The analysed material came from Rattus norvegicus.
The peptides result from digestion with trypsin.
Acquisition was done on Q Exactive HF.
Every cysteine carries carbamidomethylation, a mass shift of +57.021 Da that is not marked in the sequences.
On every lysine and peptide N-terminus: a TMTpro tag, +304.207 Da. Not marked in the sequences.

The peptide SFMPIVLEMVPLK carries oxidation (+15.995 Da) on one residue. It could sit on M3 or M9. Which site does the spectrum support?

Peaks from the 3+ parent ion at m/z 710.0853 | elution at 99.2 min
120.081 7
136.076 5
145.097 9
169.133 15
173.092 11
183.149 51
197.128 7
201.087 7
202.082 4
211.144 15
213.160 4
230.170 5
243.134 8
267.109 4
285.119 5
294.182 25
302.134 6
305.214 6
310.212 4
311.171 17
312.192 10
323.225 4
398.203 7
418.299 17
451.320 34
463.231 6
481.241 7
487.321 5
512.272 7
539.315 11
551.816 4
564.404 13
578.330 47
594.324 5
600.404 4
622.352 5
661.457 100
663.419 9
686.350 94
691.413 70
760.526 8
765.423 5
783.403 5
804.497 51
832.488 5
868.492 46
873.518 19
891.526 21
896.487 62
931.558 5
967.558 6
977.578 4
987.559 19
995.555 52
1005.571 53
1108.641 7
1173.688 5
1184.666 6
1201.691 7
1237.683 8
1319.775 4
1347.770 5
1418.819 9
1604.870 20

b(3) at 686.350, b(5) at 896.487 and b(6) at 995.555 can be matched with the modification on M3, but not with it on M9. SFM(+15.99)PIVLEMVPLK, modified at M3.

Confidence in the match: firm, 99%
Fragment ions:
* 451.320 = y(1)
* 564.404 = y(2)
* 661.457 = y(3)
* 760.526 = y(4)
* 539.315 = b(2)
* 686.350 = b(3)
* 783.403 = b(4)
* 896.487 = b(5)
* 995.555 = b(6)
* 1108.641 = b(7)
* 1237.683 = b(8)
* 622.352 = b(3)-64
* 832.488 = b(5)-64
* 931.558 = b(6)-64
* 1173.688 = b(8)-64
* 868.492 = a(5)
* 967.558 = a(6)
* 310.212 = int. PIV
* 120.081 = immonium F
* 305.214 = tag ion